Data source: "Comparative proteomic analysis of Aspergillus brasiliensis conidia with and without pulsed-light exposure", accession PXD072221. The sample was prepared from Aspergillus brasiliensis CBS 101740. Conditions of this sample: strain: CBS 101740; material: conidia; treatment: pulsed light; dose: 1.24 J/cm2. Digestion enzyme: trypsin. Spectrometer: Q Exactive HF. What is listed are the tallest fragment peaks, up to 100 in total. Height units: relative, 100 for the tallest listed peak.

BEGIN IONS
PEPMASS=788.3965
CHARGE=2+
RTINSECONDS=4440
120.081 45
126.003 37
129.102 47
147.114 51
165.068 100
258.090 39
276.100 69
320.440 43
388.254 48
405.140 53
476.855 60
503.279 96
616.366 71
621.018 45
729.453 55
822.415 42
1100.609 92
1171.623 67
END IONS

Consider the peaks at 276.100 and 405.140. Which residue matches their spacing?
gap=129.040; residue=glutamate (E); residue mass=129.043

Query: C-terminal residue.
K (lysine).

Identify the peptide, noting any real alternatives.
* M[Oxidation]QEAGQWLLDQLK (high, 99%)

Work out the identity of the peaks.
{"y1-H2O": 129.102, "y1": 147.114, "b2-H2O": 258.090, "b2": 276.100, "y3": 388.254, "b3": 405.140, "y4": 503.279, "y5": 616.366, "y6": 729.453, "y9": 1100.609}

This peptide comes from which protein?
Stress response protein ish1 (ASPBRDRAFT_125142, A0A1L9UJN0), residues 472 to 484.

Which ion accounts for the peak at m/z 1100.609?
Peak at m/z 1100.609, assigned y9: the last 9 residues (GQWLLDQLK), charge 1+.